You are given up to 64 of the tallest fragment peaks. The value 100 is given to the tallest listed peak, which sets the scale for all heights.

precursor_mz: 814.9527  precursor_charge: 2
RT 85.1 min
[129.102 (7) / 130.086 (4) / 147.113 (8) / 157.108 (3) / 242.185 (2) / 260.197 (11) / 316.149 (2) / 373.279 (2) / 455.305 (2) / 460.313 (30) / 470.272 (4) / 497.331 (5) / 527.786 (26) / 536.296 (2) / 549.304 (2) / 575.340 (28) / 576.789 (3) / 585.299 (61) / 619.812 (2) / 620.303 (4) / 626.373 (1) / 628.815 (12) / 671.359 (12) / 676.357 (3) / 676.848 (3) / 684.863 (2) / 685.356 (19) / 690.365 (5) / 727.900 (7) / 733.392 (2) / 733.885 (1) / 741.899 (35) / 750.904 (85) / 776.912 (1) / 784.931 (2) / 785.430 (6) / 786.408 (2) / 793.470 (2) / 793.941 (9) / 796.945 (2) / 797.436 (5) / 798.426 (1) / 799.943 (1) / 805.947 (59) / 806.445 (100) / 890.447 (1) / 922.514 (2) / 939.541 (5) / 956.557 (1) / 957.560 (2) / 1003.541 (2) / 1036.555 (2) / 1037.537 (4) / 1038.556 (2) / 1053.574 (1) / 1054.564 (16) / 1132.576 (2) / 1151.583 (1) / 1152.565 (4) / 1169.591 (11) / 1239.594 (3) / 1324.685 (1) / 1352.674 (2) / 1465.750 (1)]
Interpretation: RIARELAEDDSILK - secure
Modified residues: none
Molecular formula: C69H121N21O24
Monoisotopic mass: 1627.8893 Da
Precursor mass error: +0.9 ppm
Intensity explained: 79%
Bonds covered: 9 of 13
Protein: ATP synthase F(0) complex subunit e, mitochondrial (ATP5ME, P56385)
Observed mass: 1627.891 Da
Fragment assignments:
m/z 806.445: prec-NH3 2+
m/z 585.299: b10 2+
m/z 805.947: prec-H2O 2+
m/z 741.899: b13 2+
m/z 460.313: y4
m/z 575.340: y5
m/z 527.786: b9 2+
m/z 685.356: b12 2+
m/z 1054.564: b9
m/z 628.815: b11 2+
m/z 671.359: y12-H2O 2+
m/z 1169.591: b10
m/z 260.197: y2
m/z 147.113: y1
m/z 129.102: y1-H2O
m/z 727.900: y13-H2O 2+
m/z 690.365: y6
m/z 497.331: b4
m/z 939.541: b8
m/z 1152.565: b10-NH3
m/z 130.086: y1-NH3
m/z 470.272: b8 2+
m/z 1037.537: b9-NH3
m/z 620.303: b11-NH3 2+
m/z 576.789: b10-NH3 2+
m/z 676.848: b12-NH3 2+
m/z 1239.594: b11-NH3
m/z 676.357: b12-H2O 2+
m/z 619.812: b11-H2O 2+
m/z 733.392: b13-NH3 2+
m/z 242.185: y2-H2O
m/z 1352.674: b12-NH3
m/z 1036.555: b9-H2O
m/z 316.149: int(DSI)
m/z 373.279: y3
m/z 922.514: b8-NH3
m/z 793.470: b7-NH3
m/z 1132.576: y10
m/z 890.447: y8
m/z 626.373: b5
m/z 1151.583: b10-H2O

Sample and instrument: The sample was sourced from Homo sapiens. The sample: method: Q Exactive, LC-MS/MS. The digest was prepared with trypsin. Tandem mass spectra were obtained by HCD.